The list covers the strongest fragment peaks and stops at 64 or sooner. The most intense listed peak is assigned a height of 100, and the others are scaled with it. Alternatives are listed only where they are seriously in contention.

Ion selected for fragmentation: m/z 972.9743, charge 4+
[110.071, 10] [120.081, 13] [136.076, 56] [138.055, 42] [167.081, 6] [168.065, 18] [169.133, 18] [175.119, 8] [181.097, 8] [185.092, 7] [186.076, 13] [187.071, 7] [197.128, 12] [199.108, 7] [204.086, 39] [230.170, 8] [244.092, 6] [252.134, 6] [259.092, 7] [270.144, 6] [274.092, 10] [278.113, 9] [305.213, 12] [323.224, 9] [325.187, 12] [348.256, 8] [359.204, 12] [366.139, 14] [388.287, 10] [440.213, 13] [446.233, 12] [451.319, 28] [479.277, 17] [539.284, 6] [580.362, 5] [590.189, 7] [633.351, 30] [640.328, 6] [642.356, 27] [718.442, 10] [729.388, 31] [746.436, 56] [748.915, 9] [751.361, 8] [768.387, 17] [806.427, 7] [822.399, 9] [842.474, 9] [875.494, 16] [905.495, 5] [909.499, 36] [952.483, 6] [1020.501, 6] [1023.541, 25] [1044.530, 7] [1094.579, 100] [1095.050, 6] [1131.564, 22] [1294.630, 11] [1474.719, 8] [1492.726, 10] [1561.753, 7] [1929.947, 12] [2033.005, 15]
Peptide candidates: {"[+304.2071]-SSPGLYNAPVQDSLQPTAVS[+79.9663]PTYSSDISPVSPSR": "80%", "[+304.2071]-SSPGLYNAPVQDS[+79.9663]LQPTAVSPTYSSDISPVSPSR": "10%"}
The doubt is over which residue is modified.
Protein's organism: Rattus norvegicus
Precursor neutral mass: 3887.868 Da
Peak assignments (best match):
| m/z | ion |
|---|---|
| 175.12 | y1 |
| 359.20 | y3 |
| 446.23 | y4 |
| 642.36 | y6 |
| 729.39 | y7 |
| 842.47 | y8 |
| 1044.53 | y10 |
| 1131.56 | y11 |
| 1294.63 | y12 |
| 1492.73 | y14 |
| 479.28 | b2 |
| 633.35 | b4 |
| 746.44 | b5 |
| 909.50 | b6 |
| 1023.54 | b7 |
| 1094.58 | b8 |
| 1474.72 | y14-H2O |
| 1561.75 | y15-H3PO4 |
| 1929.95 | y19-H3PO4 |
| 718.44 | a5 |
| 167.08 | SP-H2O internal |
| 169.13 | PV-CO internal |
| 181.10 | PT-H2O internal |
| 185.09 | SP internal |
| 197.13 | PV internal |
| 199.11 | PT internal |
| 244.09 | QD internal |
| 252.13 | PTA-H2O internal |
| 270.14 | PTA internal |
| 278.11 | YN internal |
| 325.19 | PVQ internal |
| 440.21 | PVQD internal |
| 640.33 | PVQDSL internal |
| 136.08 | Imm-Y |
| 305.21 | cleaved tag |

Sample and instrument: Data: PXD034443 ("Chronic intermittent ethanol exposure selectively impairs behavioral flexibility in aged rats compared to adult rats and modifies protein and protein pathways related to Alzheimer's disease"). Sample species: Rattus norvegicus. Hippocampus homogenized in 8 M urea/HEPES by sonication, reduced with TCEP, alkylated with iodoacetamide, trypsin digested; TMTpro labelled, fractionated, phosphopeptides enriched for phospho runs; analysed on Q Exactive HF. Sample details: material: hippocampus; time: aged (70 weeks old at start); extract: phosphopeptide enrichment; tmt mix: ethanol gavage and water gavage rats; fraction: 11. The proteins underwent trypsin digestion. These spectra were measured on Q Exactive HF.